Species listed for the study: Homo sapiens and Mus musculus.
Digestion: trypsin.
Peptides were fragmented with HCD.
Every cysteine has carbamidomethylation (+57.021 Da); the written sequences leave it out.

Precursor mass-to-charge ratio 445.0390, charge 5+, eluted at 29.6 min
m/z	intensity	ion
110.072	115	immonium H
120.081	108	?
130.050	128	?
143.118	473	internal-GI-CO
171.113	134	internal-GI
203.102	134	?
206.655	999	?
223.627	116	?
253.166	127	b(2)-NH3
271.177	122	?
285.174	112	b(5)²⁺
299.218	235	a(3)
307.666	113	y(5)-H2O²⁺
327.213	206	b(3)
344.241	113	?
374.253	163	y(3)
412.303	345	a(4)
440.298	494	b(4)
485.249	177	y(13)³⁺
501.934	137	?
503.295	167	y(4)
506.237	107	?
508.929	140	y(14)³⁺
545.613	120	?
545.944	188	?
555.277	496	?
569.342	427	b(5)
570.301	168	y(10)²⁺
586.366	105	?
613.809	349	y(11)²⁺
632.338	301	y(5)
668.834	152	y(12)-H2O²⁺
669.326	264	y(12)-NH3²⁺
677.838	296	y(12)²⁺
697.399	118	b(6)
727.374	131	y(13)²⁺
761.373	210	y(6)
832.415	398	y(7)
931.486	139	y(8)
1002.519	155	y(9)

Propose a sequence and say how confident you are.
LRGIEQAVQSHAVAEEEARK
Confidence in the match: 0.99
Other contenders: nothing close

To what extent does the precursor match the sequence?
From the calculated m/z, 445.0395, an error of -1.1 ppm follows.

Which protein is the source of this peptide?
MICOS complex subunit MIC60 (IMMT, Q16891, Homo sapiens), residues 546 to 565; it is shared, with other genes numbering 1.

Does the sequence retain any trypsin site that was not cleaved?
2, namely after R2 and R19.